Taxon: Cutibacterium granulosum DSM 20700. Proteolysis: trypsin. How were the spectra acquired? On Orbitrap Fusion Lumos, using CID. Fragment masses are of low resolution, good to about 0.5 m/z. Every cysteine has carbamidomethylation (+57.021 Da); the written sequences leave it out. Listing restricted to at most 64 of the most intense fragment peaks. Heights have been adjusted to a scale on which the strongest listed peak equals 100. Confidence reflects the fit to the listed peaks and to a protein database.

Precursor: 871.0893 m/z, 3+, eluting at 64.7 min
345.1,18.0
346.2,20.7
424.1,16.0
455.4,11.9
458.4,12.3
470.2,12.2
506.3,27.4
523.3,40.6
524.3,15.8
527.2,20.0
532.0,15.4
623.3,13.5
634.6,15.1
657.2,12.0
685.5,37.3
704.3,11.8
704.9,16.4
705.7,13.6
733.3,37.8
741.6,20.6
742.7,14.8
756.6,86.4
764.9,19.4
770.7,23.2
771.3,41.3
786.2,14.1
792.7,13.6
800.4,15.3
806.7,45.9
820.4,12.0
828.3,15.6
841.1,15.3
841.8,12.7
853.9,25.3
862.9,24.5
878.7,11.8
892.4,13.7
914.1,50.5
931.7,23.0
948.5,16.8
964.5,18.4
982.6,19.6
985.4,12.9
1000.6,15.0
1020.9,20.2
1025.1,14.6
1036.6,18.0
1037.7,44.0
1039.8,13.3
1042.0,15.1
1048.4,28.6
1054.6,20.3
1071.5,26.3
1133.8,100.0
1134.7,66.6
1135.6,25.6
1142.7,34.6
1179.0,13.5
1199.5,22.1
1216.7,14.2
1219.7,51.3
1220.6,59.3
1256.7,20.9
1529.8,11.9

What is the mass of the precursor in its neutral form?
From (m/z − 1.00728) × 3 we get 2610.246 Da.

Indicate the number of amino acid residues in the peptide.
Residue count: 23.

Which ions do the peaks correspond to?
b3 346.2; y3 470.2; y13++ 771.3; b7 786.2; y14++ 806.7; b16++ 828.3; y15++ 862.9; b9-H2O 982.6; b9 1000.6; y18++ 1020.9; b10 or b20++ 1071.5; y20++ 1133.8; y21++ 1199.5; y22++ 1256.7

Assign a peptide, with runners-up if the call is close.
VDMPETLTLAGDFPAPTQEQWHK [99%]

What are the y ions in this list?
y3, y13, y14, y15, y18, y20, y21 and y22.